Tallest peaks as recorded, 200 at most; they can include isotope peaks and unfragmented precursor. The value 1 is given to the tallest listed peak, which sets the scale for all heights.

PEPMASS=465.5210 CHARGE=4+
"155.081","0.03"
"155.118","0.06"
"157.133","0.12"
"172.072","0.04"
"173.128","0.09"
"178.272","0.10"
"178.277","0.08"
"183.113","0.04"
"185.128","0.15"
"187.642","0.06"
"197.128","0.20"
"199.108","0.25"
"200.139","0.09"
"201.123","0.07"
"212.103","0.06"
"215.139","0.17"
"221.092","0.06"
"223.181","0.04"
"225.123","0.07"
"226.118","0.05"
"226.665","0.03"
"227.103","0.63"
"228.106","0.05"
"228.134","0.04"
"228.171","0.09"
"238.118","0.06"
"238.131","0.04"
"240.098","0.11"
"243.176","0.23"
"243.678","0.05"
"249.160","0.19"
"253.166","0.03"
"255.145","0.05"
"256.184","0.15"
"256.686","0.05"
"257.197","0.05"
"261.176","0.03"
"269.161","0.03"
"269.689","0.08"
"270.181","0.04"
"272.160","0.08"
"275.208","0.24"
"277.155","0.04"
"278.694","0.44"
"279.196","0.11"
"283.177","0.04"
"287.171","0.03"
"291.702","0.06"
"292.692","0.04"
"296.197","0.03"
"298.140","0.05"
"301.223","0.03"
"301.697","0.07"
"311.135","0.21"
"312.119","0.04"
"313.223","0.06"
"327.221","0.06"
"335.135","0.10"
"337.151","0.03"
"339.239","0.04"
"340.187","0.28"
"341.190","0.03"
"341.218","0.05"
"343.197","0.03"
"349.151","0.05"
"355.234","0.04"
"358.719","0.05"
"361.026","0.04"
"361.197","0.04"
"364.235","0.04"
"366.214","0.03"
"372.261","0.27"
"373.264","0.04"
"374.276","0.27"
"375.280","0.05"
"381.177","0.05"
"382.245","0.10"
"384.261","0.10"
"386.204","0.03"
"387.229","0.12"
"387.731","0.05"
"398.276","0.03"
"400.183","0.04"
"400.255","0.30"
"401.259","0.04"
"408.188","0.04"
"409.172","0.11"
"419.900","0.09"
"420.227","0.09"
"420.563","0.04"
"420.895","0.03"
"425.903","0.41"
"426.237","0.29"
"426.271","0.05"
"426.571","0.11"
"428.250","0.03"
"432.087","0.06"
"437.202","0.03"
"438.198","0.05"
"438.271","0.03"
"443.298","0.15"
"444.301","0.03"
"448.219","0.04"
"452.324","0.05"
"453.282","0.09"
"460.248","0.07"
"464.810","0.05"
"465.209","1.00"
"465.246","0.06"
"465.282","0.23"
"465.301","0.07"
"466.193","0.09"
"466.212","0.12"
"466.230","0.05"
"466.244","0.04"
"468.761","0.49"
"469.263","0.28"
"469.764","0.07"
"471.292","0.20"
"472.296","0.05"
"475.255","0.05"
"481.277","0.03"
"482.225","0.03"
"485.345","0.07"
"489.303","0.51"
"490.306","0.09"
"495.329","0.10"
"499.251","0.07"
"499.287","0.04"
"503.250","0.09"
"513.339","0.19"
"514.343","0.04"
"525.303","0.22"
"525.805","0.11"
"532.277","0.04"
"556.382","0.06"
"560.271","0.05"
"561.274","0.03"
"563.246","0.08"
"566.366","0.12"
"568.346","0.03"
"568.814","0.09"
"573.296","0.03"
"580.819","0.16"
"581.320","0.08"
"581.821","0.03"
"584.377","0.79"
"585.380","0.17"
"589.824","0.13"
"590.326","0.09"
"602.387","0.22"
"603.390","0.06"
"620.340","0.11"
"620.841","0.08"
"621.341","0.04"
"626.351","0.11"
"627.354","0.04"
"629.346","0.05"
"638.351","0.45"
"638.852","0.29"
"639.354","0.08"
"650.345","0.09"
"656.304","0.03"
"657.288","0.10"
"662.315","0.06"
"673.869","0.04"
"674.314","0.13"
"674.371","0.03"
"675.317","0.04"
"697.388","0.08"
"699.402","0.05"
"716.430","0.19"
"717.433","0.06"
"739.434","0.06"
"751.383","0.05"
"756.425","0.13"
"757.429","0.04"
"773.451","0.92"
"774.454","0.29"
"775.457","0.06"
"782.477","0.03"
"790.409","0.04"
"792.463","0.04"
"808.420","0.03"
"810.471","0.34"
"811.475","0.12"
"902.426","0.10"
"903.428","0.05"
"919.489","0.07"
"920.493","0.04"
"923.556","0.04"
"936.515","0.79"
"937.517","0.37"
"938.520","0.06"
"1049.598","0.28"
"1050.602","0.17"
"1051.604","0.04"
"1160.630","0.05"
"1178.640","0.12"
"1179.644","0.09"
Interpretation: LAKSIAPEIYGNLDVKK
Confidence in the match: 99%
PTMs: none; Elemental formula: C85H143N21O25; Theoretical neutral mass: 1858.0564 Da; Precursor mass error: -0.8 ppm; Source protein: DNA replication licensing factor MCM7 (MCM7, P38132); Precursor neutral mass: 1858.055 Da
Fragment ions: 275.208 -> y2 | 374.276 -> y3 | 187.642 -> y3++ | 489.303 -> y4 | 602.387 -> y5 | 301.697 -> y5++ | 716.430 -> y6 | 358.719 -> y6++ | 773.451 -> y7 | 387.229 -> y7++ | 936.515 -> y8 | 468.761 -> y8++ | 1049.598 -> y9 | 525.303 -> y9++ | 1178.640 -> y10 | 589.824 -> y10++ | 638.351 -> y11++ | 425.903 -> y11+++ | 673.869 -> y12++ | 185.128 -> b2 | 313.223 -> b3 | 400.255 -> b4 | 513.339 -> b5 | 584.377 -> b6 | 292.692 -> b6++ | 341.218 -> b7++ | 810.471 -> b8 | 923.556 -> b9 | 629.346 -> b12++ | 257.197 -> y2-H2O | 471.292 -> y4-H2O | 699.402 -> y6-NH3 | 756.425 -> y7-NH3 | 919.489 -> y8-NH3 | 460.248 -> y8-NH3++ | 1160.630 -> y10-H2O | 580.819 -> y10-H2O++ | 296.197 -> b3-NH3 | 382.245 -> b4-H2O | 495.329 -> b5-H2O | 566.366 -> b6-H2O | 792.463 -> b8-H2O | 620.340 -> b12-H2O++ | 157.133 -> a2 | 372.261 -> a4 | 485.345 -> a5 | 556.382 -> a6 | 782.477 -> a8 | 172.072 -> internal GN | 173.128 -> internal SI-CO | 183.113 -> internal SI-H2O | 199.108 -> internal PE-CO | 200.139 -> internal AK | 201.123 -> internal SI | 221.092 -> internal YG | 227.103 -> internal PE | 228.134 -> internal NL | 228.171 -> internal VK | 249.160 -> internal IY-CO | 269.161 -> internal AKS-H2O | 272.160 -> internal SIA | 277.155 -> internal IY | 287.171 -> internal AKS | 298.140 -> internal APE | 335.135 -> internal YGN | 340.187 -> internal PEI | 343.197 -> internal DVK | 400.183 -> internal GNLD | 448.219 -> internal IYGN | 503.250 -> internal PEIY | 560.271 -> internal PEIYG | 674.314 -> internal PEIYGN | 228.106 -> internal PE isotope | 341.190 -> internal PEI isotope | 373.264 -> a4 isotope | 375.280 -> y3 isotope | 387.731 -> y7++ isotope | 401.259 -> b4 isotope | 426.237 -> y11+++ isotope | 426.571 -> y11+++ 2nd isotope | 469.263 -> y8++ isotope | 469.764 -> y8++ 2nd isotope | 472.296 -> y4-H2O isotope | 490.306 -> y4 isotope | 514.343 -> b5 isotope | 525.805 -> y9++ isotope | 561.274 -> internal PEIYG isotope | 581.320 -> y10-H2O++ isotope | 581.821 -> y10-H2O++ 2nd isotope | 585.380 -> b6 isotope | 590.326 -> y10++ isotope | 603.390 -> y5 isotope | 620.841 -> b12-H2O++ isotope | 621.341 -> b12-H2O++ 2nd isotope | 638.852 -> y11++ isotope | 639.354 -> y11++ 2nd isotope | 674.371 -> y12++ isotope | 675.317 -> internal PEIYGN isotope | 717.433 -> y6 isotope | 757.429 -> y7-NH3 isotope | 774.454 -> y7 isotope | 775.457 -> y7 2nd isotope | 811.475 -> b8 isotope | 920.493 -> y8-NH3 isotope | 937.517 -> y8 isotope | 938.520 -> y8 2nd isotope | 1050.602 -> y9 isotope | 1051.604 -> y9 2nd isotope | 1179.644 -> y10 isotope

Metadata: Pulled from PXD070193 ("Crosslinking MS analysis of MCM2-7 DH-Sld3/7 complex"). The origin of the sample is Saccharomyces cerevisiae. Sample conditions: run type: fraction series; material: purified MCM2-7 double hexamer-Sld3/Sld7 protein complex; treatment: BS3 crosslinking; dose: 5 mM BS3; extract: tryptic peptides, size exclusion enriched crosslinked peptides; fraction: SEC fraction 9. Digestion: trypsin. The instrument in this experiment was Orbitrap Fusion Lumos.